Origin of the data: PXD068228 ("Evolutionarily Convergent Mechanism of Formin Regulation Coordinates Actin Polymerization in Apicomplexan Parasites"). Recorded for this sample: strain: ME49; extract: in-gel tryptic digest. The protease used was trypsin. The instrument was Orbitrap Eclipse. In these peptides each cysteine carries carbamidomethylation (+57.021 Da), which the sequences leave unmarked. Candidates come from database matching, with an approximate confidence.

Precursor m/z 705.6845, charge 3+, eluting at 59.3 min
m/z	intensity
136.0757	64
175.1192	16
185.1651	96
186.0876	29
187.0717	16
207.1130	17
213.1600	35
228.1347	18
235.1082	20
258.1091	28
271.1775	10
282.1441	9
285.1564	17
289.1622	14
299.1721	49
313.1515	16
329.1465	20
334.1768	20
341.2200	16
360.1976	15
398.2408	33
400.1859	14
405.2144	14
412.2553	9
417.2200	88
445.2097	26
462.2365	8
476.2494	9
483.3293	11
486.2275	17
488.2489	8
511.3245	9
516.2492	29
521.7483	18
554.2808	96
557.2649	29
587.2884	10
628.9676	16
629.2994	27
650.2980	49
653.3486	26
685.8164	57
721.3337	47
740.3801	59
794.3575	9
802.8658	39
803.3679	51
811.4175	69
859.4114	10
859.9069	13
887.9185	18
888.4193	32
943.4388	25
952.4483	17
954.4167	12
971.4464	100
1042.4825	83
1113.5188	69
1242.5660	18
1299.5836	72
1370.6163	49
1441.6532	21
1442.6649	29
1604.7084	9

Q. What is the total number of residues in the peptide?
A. It has 21 residues.

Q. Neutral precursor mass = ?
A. In daltons, 2114.032, from (m/z − 1.00728) × 3.

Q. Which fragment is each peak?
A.
- 175.1192: y_1
- 289.1622: y_2
- 360.1976: y_3
- 417.2200: y_4
- 554.2808: y_5
- 653.3486: y_6
- 740.3801: y_7
- 811.4175: y_8
- 971.4464: y_9
- 486.2275: y_9++
- 1042.4825: y_10
- 521.7483: y_10++
- 1113.5188: y_11
- 557.2649: y_11++
- 1242.5660: y_12
- 1299.5836: y_13
- 650.2980: y_13++
- 1370.6163: y_14
- 685.8164: y_14++
- 1441.6532: y_15
- 721.3337: y_15++
- 1604.7084: y_16
- 802.8658: y_16++
- 859.4114: y_17++
- 887.9185: y_18++
- 213.1600: b_2
- 341.2200: b_3
- 398.2408: b_4
- 511.3245: b_5
- 954.4167: y_9-NH3
- 794.3575: y_16-NH3++
- 943.4388: y_19-NH3++
- 185.1651: a_2
- 483.3293: a_5
- 186.0876: QG internal
- 187.0717: GE internal
- 207.1130: YA-CO internal
- 228.1347: VQ internal
- 235.1082: YA internal
- 258.1091: AGE internal
- 285.1564: VQG internal
- 299.1721: QGL internal
- 329.1465: AAGE internal
- 334.1768: GLY internal
- 405.2144: GLYA internal
- 462.2365: QGLY internal
- 136.0757: imm Y
- 803.3679: y_16++ M+1
- 859.9069: y_17++ M+1
- 888.4193: y_18++ M+1
- 1442.6649: y_15 M+1

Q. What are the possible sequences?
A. IVQGLYAAGEAACASVHGANR, almost certain, 99%

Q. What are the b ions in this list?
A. b2, b3, b4 and b5.

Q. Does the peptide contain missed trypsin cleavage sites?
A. No, none.

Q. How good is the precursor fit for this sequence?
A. The expected m/z is 705.6849, making the error -0.5 ppm.